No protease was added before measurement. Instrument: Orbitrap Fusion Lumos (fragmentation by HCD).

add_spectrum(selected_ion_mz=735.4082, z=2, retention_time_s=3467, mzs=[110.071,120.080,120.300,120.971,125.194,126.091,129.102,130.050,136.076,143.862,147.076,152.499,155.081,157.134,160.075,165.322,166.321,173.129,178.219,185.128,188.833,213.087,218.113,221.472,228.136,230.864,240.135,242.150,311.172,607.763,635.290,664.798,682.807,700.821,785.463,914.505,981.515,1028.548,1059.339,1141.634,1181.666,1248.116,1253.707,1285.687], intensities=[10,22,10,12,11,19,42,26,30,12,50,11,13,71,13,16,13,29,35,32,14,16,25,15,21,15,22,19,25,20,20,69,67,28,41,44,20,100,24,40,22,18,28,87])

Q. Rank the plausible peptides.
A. AIGSLNEGRIGIAAQ
Reliability: 99%

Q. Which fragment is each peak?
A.
147.076  y1
218.113  y2
785.463  y8
914.505  y9
1028.548  y10
1141.634  y11
1285.687  y13
185.128  b2
242.150  b3
1181.666  b12
130.050  y1-NH3
311.172  b4-H2O
157.134  a2
228.136  int(LN)

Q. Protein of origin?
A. Short/branched chain specific acyl-CoA dehydrogenase, mitochondrial (ACADSB, P45954), residues 286 to 300.

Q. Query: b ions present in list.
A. b2, b3 and b12.

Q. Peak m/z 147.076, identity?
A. The ion y1 accounts for m/z 147.076: the last residue (Q), charge 1+.